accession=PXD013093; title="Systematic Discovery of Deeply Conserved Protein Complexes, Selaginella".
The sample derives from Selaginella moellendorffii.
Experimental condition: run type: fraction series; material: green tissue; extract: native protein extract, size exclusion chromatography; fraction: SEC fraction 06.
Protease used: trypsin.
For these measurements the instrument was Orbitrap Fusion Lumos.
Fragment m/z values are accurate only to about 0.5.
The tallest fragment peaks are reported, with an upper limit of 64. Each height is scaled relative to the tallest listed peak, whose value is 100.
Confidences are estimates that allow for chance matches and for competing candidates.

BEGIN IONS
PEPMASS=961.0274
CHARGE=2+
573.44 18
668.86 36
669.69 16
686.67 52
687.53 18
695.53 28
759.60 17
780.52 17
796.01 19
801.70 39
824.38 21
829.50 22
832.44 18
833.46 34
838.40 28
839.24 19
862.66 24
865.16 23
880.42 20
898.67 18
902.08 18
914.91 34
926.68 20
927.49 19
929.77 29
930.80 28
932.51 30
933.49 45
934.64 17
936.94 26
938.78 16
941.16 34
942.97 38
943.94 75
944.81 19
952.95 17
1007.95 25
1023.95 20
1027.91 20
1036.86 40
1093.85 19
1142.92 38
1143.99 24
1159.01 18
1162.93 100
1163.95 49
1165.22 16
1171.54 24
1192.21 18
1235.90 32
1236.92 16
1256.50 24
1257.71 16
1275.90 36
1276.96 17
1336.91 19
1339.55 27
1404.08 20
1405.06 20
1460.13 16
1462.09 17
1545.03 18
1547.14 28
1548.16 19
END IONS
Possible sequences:
1) FVQSGFLDLIQQLDAVK 90%
PTMs: none
Formula: C89H141N21O26
Backbone bonds with an ion: 7 of 16
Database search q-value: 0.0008
Residues whose order the peaks leave open: F1-V2, G5-L7, Q11-K17
Assignments: 801.70 y7; 1142.92 y10; 914.91 y8; 1547.14 y14; 838.40 y15²⁺; 1143.99 y10+i; 1027.91 y9; 1548.16 y14+i; 1462.09 a13; 1460.13 y13